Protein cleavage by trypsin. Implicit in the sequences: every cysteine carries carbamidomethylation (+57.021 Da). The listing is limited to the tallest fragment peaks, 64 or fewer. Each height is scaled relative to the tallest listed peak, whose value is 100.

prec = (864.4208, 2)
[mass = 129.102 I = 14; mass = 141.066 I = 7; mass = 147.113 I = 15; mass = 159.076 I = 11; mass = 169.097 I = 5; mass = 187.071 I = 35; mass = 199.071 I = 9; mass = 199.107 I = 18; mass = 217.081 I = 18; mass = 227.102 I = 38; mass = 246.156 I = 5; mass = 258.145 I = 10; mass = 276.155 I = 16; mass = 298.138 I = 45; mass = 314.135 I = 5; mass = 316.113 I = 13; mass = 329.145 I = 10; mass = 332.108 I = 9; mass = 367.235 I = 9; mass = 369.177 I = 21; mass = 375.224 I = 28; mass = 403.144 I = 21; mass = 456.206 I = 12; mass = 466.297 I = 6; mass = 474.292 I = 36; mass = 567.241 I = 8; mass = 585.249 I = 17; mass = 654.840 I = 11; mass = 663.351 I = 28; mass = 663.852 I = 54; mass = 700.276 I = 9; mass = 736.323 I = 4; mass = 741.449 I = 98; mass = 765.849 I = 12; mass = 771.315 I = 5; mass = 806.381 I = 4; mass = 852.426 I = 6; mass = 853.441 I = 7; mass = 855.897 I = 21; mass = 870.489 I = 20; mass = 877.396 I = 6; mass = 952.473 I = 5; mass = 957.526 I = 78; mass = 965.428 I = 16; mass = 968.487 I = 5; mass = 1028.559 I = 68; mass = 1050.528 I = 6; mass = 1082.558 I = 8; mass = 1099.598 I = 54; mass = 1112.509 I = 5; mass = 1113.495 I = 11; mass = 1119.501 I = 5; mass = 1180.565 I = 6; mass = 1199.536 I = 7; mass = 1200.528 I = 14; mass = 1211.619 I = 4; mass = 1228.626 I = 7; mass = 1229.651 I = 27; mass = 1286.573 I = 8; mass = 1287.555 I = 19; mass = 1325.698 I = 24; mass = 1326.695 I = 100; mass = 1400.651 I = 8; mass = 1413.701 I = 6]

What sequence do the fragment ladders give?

For precursor m/z 864.4208 and charge 2+: neutral mass 1726.827 Da.

y series, C-terminal end first, starting from the mass of water plus a proton (19.018):
y1 147.113: +128.095 = K
y2 276.155: +129.042 = E
y3 375.224: +99.069 = V
y4 474.292: +99.068 = V
y(n) 741.449: +267.157 = a gap (residues unknown)
y(n) 870.489: +129.040 = perhaps E
y(n) 957.526: +87.037 = S
y(n) 1028.559: +71.033 = A
y(n) 1099.598: +71.039 = A
y(n) 1228.626: +129.028 = E
y(n) 1325.698: +97.072 = P
What remains between the final y ion and the whole peptide (MH+)? 402.14 = a gap (residues unknown)

b series from the N-terminal end, starting value H+ (1.007):
b(n) 187.071: +186.064 = a mass that would fit W, or A + D, or E + G
b(n) 316.113: +129.042 = E
b(n) 403.144: +87.031 = S
b(n) 700.276: +297.132 = a gap (residues unknown)
b(n) 771.315: +71.039 = A

Partial sequence: [186.064 Da]ESPEAAS[129.040 Da][267.157 Da]VVEK.

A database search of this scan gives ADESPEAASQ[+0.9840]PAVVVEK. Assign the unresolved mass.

186.064 Da is AD, whose residues add up to 186.064.
129.040 Da is Q[+0.9840], whose residues add up to 129.043.
267.157 Da is PAV, whose residues add up to 267.158.
Total: 1726.826 Da calculated, 1726.827 Da from the precursor.

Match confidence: 99%
Fragment matches: y7 (741.45) | y9 (957.53) | y10 (1028.56) | y11 (1099.60) | int PEA (298.14) | int PE (227.10) | y4 (474.29) | b2 (187.07) | y3 (375.22) | y13²⁺ (663.35) | y13 (1325.70) | b4 (403.14) | int PEAA (369.18) | precursor-NH3²⁺ (855.90) | y8 (870.49) | int ES (217.08) | int PE-CO (199.11) | int PEAASQ[+0.9840] (585.25) | y2 (276.16) | y1 (147.11) | y1-H2O (129.10) | b3 (316.11) | int PEAAS (456.21) | a2 (159.08) | y13-NH3²⁺ (654.84) | y2-H2O (258.15) | int ES-H2O (199.07) | int PAVV (367.24) | b7 (700.28) | int DES (332.11) | y12 (1228.63) | b8 (771.32) | int PA (169.10) | int ESP (314.14) | y12-NH3 (1211.62)